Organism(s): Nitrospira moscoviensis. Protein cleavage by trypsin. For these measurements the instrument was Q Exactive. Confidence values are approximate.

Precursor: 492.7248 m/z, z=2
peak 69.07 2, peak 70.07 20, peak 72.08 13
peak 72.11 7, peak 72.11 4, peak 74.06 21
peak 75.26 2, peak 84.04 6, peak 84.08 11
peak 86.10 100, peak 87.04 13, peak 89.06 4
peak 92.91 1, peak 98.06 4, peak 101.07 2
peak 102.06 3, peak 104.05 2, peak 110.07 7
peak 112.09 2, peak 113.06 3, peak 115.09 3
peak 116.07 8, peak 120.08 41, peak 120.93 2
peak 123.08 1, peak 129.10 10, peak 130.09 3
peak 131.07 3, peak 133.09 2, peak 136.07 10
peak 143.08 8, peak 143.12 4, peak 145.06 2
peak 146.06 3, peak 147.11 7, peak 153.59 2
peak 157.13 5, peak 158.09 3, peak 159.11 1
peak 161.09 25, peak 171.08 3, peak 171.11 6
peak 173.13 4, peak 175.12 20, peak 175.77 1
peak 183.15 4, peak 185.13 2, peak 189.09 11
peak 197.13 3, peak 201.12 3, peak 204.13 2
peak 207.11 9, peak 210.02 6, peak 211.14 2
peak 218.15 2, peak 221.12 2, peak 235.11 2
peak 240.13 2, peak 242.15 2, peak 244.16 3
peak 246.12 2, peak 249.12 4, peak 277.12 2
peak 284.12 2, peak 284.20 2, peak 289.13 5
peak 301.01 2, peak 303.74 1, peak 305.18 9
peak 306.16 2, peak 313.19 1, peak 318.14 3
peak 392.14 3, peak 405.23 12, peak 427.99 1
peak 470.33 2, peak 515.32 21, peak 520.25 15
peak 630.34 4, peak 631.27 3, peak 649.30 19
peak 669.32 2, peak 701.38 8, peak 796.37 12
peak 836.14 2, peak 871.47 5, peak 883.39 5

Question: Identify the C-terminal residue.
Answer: Arginine (R).

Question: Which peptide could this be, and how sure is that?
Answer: TSFEDVMR (confident)

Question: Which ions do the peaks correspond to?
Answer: y1 = 175.12, y2 = 306.16, y3 = 405.23, y4 = 520.25, y5 = 649.30, y6 = 796.37, y7 = 883.39, b2 = 189.09, y1-NH3 = 158.09, y2-NH3 = 289.13, b2-H2O = 171.08, b3-H2O = 318.14, a1 = 74.06, a2 = 161.09, int. FED = 392.14, imm. V = 72.08, imm. E-H2O = 84.04, imm. E = 102.06, imm. M = 104.05, imm. R-NH3 = 112.09, imm. F = 120.08
Likely interfering peptide: LGIADPISAK/2 at m/z 492.79, with y1 = 147.11, b2 = 171.11, y2 = 218.15, b3 = 284.20, y3 = 305.18, y5 = 515.32, y6 = 630.34, y7 = 701.38